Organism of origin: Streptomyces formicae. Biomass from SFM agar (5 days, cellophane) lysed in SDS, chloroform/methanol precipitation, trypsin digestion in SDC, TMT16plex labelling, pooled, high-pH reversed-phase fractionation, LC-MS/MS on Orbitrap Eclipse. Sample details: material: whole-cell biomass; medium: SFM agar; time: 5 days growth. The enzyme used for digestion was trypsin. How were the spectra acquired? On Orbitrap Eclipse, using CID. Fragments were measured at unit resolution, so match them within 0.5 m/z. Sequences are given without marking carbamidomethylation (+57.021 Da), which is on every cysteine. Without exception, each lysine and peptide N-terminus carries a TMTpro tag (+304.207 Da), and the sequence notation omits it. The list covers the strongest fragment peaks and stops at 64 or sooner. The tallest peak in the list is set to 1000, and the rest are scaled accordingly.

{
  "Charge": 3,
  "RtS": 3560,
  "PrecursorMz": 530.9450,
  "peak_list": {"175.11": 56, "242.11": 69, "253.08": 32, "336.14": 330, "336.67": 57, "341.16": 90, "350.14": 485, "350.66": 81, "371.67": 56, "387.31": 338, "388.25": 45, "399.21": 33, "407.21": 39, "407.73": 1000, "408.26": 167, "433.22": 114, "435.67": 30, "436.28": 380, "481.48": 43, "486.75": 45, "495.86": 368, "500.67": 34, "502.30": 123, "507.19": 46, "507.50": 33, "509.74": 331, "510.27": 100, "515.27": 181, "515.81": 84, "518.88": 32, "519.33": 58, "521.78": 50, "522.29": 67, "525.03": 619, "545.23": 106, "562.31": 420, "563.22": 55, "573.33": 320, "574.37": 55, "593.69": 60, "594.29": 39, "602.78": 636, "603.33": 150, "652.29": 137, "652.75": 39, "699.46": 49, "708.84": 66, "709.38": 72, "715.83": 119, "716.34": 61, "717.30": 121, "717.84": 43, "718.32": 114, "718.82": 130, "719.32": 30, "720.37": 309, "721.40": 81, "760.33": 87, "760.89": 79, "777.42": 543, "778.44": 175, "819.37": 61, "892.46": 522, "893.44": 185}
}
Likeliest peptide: QEHDGFADVLR
Estimated confidence: 0.99
Molecular formula: C63[13C]7H108N18[15N]2O22
Theoretical neutral mass: 1589.8123 Da
Mass error: +0.6 ppm
Share of listed intensity explained: 70%
Backbone bonds with an ion: 10 of 10
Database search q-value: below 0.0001
Source protein: Arginine deiminase (arcA, A0ABY3WJU1)
Protein positions: 48-58
Taxon: Streptomyces formicae
Neutral mass: 1589.813 Da
Stretches of unproven order: none
Annotation:
175.11 → y1
387.31 → y3
502.30 → y4
573.33 → y5
720.37 → y6
777.42 → y7
892.46 → y8
515.27 → y9²⁺
433.22 → b1
562.31 → b2
699.46 → b3
350.14 → b3²⁺
407.73 → b4²⁺
436.28 → b5²⁺
509.74 → b6²⁺
602.78 → b8²⁺
652.29 → b9²⁺
708.84 → b10²⁺
545.23 → b7²⁺ or b2-NH3
525.03 → precursor-H2O³⁺
388.25 → y3 isotope
563.22 → b2 isotope
574.37 → y5 isotope
721.40 → y6 isotope
778.44 → y7 isotope
893.44 → y8 isotope